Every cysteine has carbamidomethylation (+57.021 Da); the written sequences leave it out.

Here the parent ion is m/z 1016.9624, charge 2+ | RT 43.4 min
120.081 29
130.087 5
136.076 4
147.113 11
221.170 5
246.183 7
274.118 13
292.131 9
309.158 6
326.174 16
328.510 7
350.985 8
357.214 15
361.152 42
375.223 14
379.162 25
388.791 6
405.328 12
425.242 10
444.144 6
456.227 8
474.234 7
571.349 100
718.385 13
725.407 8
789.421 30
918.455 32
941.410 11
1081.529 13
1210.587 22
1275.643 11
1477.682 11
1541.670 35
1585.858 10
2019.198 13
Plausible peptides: {"GSFSIDSEEYEAM[+15.9949]PVEVK": 0.99}
Elemental formula: C88H133N19O34S; Calculated monoisotopic mass: 2031.8983 Da; Precursor error: +5.9 ppm; Explained intensity: 77%; Cleavages seen: 11 of 17
Peaks accounted for: y5 at 571.349, b4-H2O at 361.152, y13 at 1541.670, y8 at 918.455, y7 at 789.421, F immonium at 120.081, b4 at 379.162, int. PVE at 326.174, y3-H2O at 357.214, y3 at 375.223, y6 at 718.385, y9 at 1081.529, b3-H2O at 274.118, y13-CH4SO at 1477.682, y1 at 147.113, int. PVEV at 425.242, b3 at 292.131, b5-H2O at 474.234, y2 at 246.183, y1-NH3 at 130.087, Y immonium at 136.076

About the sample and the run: Taxonomy: Homo sapiens. Fragmentation technique: HCD.